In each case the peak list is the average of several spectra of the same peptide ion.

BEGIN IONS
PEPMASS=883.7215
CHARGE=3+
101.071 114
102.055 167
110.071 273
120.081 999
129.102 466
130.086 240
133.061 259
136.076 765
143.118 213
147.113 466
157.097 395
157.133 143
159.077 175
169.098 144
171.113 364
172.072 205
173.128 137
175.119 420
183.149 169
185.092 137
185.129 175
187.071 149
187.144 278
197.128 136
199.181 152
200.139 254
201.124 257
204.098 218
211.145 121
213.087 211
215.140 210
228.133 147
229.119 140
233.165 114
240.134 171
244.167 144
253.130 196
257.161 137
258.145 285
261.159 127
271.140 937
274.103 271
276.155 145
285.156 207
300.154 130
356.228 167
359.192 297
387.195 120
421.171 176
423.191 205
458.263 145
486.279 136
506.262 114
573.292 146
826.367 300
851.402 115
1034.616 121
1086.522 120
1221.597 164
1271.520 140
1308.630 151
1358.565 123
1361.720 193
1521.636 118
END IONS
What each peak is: 147.11 = y(1), 276.16 = y(2), 506.26 = y(4), 157.10 = b(2), 271.14 = b(3), 826.37 = b(8), 1086.52 = b(10), 130.09 = y(1)-NH3, 258.15 = y(2)-H2O, 851.40 = y(7)-CH4SO, 253.13 = b(3)-H2O, 129.10 = a(2), 285.16 = internal GNL, 102.06 = E immonium, 120.08 = F immonium, 136.08 = Y immonium
First choice: VGNLFSADLFYSPDGEM[Oxidation]FDVMEK with a sodium ion in place of a proton (+21.982 Da); the site is not settled
Probability correct: 80%
Also possible: VGNLFSADLFYSPDGEMFDVM[Oxidation]EK + a sodium ion in place of a proton (+21.982 Da) (site open) - 5%

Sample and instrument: Species: Escherichia coli. How were the ions fragmented? By HCD.